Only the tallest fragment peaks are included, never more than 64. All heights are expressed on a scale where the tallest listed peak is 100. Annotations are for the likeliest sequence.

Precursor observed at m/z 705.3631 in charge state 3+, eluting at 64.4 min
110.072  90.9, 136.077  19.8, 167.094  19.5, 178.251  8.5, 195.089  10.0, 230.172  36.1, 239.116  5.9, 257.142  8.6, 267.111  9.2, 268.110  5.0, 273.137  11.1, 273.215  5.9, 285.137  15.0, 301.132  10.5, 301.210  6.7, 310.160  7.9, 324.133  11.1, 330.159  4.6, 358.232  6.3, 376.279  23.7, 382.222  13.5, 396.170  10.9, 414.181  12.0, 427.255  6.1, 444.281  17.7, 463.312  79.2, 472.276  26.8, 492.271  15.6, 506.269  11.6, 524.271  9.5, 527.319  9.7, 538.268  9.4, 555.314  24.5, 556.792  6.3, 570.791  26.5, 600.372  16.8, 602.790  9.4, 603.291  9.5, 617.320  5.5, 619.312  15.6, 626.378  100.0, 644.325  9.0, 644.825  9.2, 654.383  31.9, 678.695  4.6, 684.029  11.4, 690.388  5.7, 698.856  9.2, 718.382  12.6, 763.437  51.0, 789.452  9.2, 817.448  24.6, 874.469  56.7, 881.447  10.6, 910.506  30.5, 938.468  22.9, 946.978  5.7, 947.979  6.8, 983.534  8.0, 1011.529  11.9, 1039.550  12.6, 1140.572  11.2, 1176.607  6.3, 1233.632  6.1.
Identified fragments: 626.378 = y3, 110.072 = imm. H, 463.312 = y2, 874.469 = b7-CH4SO, 763.437 = y4, 230.172 = cleaved tag, 654.383 = b5-CH4SO, 910.506 = y5, 472.276 = b3, 817.448 = b6-CH4SO, 555.314 = b4-CH4SO, 376.279 = y1, 938.468 = b7, 136.077 = imm. Y, 167.094 = internal GH-CO, 444.281 = a3, 619.312 = b4, 285.137 = internal FH, 382.222 = y4^2, 1039.550 = y6, 718.382 = b5, 414.181 = internal HEF, 1011.529 = b8-CH4SO, 684.029 = p-CH4SO^3, 1140.572 = b9-CH4SO, 273.137 = internal HY-CO, 324.133 = internal GHE, 396.170 = internal HEF-H2O, 881.447 = b6, 301.132 = internal HY, 195.089 = internal GH, 603.291 = b9^2 M+1, 538.268 = b8^2, 602.790 = b9^2, 267.111 = internal HE, 698.856 = y9^2, 257.142 = internal FH-CO, 301.210 = b1, 358.232 = b2, 1176.607 = y7, 1233.632 = y8, 273.215 = a1, 239.116 = internal HE-CO, 690.388 = a5, 617.320 = y8^2
Best hit: (tmt)-AGNM(ox)VYGHEFHYSK(tmt)
Probability correct: 99%
Competing matches: none found
Precursor mass error: +10.3 ppm; Intensity explained: 84%; Bonds covered: 13 of 13; Organism: Desulfitobacterium hafniense; Neutral mass: 2113.067 Da

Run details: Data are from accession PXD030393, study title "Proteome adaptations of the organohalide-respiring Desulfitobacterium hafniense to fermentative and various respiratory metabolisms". The specimen is from Desulfitobacterium hafniense DCB-2. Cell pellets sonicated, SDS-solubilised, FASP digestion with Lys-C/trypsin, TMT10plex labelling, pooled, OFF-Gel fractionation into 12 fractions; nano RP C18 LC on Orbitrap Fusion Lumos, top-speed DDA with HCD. Sample details: strain: DCB-2; material: cells; extract: OFF-Gel peptide fraction; fraction: 10. Enzymatic digestion was performed using trypsin. Acquisition details: instrument Orbitrap Fusion Lumos, fragmentation HCD.